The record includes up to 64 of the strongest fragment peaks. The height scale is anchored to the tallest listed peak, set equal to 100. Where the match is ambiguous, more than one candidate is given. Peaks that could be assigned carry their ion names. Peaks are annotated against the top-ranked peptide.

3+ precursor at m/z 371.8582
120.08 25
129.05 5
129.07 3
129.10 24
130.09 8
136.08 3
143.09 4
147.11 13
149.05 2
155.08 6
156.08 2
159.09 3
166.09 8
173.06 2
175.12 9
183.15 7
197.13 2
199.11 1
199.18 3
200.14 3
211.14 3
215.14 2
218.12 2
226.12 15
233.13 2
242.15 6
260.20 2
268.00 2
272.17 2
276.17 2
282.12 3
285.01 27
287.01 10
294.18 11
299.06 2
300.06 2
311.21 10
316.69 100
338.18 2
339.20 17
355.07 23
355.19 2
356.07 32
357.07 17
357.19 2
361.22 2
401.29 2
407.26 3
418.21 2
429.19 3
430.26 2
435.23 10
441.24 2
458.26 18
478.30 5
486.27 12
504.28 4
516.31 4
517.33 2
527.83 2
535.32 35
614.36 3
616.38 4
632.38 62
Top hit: unassigned
Observed mass: 1112.553 Da

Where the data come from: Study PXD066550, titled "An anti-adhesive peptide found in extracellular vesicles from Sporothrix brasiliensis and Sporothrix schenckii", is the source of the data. The origin of the sample is Sporothrix sp. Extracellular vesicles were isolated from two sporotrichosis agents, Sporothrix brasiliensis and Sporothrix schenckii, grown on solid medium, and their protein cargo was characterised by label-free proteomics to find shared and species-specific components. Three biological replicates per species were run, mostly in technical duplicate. Protein cleavage by trypsin. Acquired on Orbitrap Exploris 480 with HCD.